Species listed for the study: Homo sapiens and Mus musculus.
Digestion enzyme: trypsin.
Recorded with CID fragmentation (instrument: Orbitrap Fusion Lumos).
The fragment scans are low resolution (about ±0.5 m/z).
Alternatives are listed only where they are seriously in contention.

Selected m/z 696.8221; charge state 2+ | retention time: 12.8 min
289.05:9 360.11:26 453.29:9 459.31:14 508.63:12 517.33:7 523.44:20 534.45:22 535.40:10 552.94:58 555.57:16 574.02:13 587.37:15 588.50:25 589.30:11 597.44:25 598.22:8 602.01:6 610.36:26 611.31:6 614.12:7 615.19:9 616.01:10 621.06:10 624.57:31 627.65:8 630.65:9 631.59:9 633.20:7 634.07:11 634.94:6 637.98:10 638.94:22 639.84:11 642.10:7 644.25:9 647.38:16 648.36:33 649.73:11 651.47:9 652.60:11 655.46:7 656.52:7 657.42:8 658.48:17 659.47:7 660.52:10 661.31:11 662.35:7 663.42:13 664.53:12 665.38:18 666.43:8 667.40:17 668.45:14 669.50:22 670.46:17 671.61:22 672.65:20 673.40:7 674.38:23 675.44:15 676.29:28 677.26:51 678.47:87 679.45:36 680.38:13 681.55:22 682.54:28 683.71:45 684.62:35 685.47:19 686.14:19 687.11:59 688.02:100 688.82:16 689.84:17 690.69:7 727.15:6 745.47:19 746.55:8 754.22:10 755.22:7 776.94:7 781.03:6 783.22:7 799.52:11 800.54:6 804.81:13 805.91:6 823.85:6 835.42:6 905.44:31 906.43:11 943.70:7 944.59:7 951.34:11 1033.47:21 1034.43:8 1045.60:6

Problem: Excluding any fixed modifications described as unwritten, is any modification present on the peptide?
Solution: Affirmative: acetylation on the N-terminus and carbamidomethylation on C5.

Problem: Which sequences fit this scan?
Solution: [Acetyl]-MDAQC[Carbamidomethyl]SAKVNAR (0.99)

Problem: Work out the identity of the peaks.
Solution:
p-18^2 688.02
y(10)^2 552.94
b(5) 648.36
y(8) 905.44
b(3) or y(3) 360.11
y(9) or b(9) 1033.47
y(7) 745.47
y(6) 658.48
y(5) 587.37
y(4) 459.31
y(8) iso1 906.43
b(2) 289.05
y(7) iso1 746.55
y(6) iso1 659.47

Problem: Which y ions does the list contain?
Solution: y4, y5, y6, y7, y8 and y10.